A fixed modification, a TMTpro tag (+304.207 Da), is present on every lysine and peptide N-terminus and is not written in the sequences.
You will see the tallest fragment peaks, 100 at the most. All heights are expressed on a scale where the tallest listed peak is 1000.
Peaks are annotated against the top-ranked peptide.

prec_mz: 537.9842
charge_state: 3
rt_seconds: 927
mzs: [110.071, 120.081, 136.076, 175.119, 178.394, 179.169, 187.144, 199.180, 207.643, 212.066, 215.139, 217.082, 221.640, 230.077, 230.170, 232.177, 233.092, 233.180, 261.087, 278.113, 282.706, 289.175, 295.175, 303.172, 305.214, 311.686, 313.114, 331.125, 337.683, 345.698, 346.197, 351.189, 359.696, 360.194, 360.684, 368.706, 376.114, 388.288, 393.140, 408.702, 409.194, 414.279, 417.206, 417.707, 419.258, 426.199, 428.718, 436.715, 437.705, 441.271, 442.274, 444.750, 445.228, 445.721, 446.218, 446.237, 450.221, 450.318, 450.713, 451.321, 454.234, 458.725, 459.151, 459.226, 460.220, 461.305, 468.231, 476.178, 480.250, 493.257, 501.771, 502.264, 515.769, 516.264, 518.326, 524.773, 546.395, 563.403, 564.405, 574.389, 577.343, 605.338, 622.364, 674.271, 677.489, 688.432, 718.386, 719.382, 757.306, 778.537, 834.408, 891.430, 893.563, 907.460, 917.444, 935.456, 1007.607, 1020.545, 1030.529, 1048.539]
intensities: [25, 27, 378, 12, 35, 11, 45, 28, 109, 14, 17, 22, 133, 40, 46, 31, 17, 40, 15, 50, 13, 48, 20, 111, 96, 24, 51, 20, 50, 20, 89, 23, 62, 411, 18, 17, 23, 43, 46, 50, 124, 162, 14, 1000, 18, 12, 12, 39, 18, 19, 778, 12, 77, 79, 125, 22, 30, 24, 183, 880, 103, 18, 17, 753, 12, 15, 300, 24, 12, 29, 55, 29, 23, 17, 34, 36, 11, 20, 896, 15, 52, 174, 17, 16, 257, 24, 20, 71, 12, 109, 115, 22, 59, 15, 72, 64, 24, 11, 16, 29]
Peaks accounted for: [(451.32, "y1"), (564.41, "y2"), (282.71, "y2^2"), (677.49, "y3"), (778.54, "y4"), (893.56, "y5"), (1007.61, "y6"), (442.27, "b1"), (221.64, "b1^2"), (605.34, "b2"), (303.17, "b2^2"), (719.38, "b3"), (360.19, "b3^2"), (834.41, "b4"), (417.71, "b4^2"), (935.46, "b5"), (468.23, "b5^2"), (1048.54, "b6"), (524.77, "b6^2"), (546.40, "y2-H2O"), (351.19, "b3-H2O^2"), (408.70, "b4-H2O^2"), (409.19, "b4-NH3^2"), (917.44, "b5-H2O"), (459.23, "b5-H2O^2"), (1030.53, "b6-H2O"), (515.77, "b6-H2O^2"), (516.26, "b6-NH3^2"), (414.28, "a1"), (577.34, "a2"), (907.46, "a5"), (1020.55, "a6"), (187.14, "int. TL-CO"), (215.14, "int. TL"), (217.08, "int. DT"), (230.08, "int. ND"), (278.11, "int. YN"), (313.11, "int. NDT-H2O"), (331.13, "int. NDT"), (393.14, "int. YND"), (110.07, "immonium H"), (136.08, "immonium Y"), (305.21, "tag ion")]
Proposed peptide: HYNDTLLK
Certainty: 99%
Cleavages seen: 7 of 7
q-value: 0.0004
Residues whose order the peaks leave open: none

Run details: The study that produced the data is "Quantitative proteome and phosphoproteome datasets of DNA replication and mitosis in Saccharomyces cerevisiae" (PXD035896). Organism: Saccharomyces cerevisiae. Conditions of this sample: strain: W303; material: cells; genotype: wild type; medium: YEPD (yeast extract, peptone, glucose); method: TMT isobaric labelling. Enzyme used for proteolysis: trypsin. These are HCD spectra.